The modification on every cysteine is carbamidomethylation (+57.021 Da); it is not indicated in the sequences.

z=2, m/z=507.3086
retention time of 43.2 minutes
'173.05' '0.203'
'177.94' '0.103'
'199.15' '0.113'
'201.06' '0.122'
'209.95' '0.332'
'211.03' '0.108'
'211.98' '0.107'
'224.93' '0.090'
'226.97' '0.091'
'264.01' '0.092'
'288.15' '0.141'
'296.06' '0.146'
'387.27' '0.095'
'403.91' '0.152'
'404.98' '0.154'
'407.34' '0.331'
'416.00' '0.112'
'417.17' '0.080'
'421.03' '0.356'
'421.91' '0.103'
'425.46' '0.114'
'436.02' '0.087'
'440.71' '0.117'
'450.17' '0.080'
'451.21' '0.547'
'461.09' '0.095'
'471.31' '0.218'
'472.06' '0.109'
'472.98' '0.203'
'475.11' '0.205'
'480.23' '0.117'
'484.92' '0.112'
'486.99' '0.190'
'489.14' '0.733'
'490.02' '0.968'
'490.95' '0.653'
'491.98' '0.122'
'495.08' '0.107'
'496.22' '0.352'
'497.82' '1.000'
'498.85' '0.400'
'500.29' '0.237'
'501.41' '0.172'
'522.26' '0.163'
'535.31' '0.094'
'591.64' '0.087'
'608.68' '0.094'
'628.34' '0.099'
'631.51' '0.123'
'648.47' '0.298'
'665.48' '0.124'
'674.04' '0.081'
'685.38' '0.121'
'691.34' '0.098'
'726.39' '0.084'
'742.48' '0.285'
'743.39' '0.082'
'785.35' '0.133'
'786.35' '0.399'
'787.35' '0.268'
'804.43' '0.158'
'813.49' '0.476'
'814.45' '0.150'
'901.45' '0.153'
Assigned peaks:
288.15	y2
387.27	y3
500.29	y4
628.34	y5
685.38	y6
742.48	y7
813.49	y8
407.34	y8++
201.06	b2
726.39	b8
496.22	b6-H2O
173.05	a2
497.82	parent-H2O++
743.39	y7 isotope
814.45	y8 isotope
Top hit: SLAGGQLVLR
Est. probability: 99%
Mods: none | Elemental formula: C44H80N14O13 | Calculated mass: 1012.6029 Da | Share of listed intensity explained: 28% | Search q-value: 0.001 | Neutral mass: 1012.603 Da

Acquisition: The digesting enzyme was trypsin. Fragmentation = CID. MS2 resolution: low (0.5 m/z tolerance).